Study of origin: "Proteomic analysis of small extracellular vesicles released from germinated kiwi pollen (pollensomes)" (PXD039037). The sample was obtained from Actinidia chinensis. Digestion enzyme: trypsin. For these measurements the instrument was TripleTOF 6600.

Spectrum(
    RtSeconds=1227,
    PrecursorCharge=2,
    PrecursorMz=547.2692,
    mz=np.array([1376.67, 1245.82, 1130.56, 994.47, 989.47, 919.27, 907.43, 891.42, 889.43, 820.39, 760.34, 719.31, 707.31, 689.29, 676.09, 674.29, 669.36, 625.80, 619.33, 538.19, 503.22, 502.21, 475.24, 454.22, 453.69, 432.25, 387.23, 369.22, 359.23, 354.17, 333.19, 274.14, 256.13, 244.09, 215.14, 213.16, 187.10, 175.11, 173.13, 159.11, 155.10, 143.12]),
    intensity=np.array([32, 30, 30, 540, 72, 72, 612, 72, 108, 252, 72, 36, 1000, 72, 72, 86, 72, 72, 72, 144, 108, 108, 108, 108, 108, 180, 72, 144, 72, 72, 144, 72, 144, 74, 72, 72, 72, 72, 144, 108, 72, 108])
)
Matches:
* VSSIC(cam)DGSIR 0.99
Modified residues: carbamidomethylation on C5
Theoretical neutral mass: 1092.5234 Da
Precursor mass error: +0.4 ppm
Share of listed intensity explained: 60%
Bond coverage: 6 of 9
From protein: methionine--tRNA ligase (CEY00_Acc06638, A0A2R6R235)
Residues: 803-812
Precursor neutral mass: 1092.524 Da
Interpreted peaks: y4+ 432.25 | y6+ 707.31 | y6++ 354.17 | y7+ 820.39 | y8+ 907.43 | y8++ 454.22 | y9+ 994.47 | b3+ 274.14 | b4+ 387.23 | b7+ 719.31 | y6-H2O+ 689.29 | y8-H2O+ 889.43 | b4-H2O+ 369.22 | a2+ 159.11 | a4+ 359.23